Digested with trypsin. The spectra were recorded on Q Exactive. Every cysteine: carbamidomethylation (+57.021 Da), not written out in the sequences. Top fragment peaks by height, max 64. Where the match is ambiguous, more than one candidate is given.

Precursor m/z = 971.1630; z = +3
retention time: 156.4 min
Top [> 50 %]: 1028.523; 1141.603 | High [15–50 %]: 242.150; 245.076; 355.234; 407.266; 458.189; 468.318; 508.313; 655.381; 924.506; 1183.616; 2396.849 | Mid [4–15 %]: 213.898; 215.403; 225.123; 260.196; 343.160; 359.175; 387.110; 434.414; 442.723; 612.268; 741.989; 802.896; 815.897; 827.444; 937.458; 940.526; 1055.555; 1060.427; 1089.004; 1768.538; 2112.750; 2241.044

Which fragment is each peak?
260.20 is y2, 407.27 is y3, 508.31 is y4, 655.38 is y5, 1028.52 is y10, 1141.60 is y11, 242.15 is b2, 355.23 is b3, 468.32 is b4, 827.44 is b7, 940.53 is b8, 1055.56 is b9, 1183.62 is b10, 225.12 is b2-NH3, 245.08 is DE internal, 343.16 is DQV internal, 359.18 is NML internal, 458.19 is DQVD internal

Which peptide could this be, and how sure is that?
IQLINNMLDQVDEMIIGGGMAFTFLK
Confidence: 0.99
Alternatives: none